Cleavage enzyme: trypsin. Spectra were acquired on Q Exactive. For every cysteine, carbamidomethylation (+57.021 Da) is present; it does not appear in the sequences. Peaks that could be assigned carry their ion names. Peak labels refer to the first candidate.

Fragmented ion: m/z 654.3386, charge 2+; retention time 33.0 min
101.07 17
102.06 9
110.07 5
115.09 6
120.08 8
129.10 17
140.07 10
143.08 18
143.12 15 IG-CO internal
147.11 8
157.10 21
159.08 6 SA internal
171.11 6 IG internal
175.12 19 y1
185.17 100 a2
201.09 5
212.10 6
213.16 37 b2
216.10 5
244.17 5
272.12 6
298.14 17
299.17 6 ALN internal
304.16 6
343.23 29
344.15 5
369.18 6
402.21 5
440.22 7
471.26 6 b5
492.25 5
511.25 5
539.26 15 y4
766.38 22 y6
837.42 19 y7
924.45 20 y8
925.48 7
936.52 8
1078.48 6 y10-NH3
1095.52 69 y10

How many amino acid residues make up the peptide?
12 residues in total.

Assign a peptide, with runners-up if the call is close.
  VIGNSALNYNSR | 99%

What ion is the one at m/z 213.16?
The ion at m/z 213.16 is b2, corresponding to the first 2 residues (VI), charge 1+.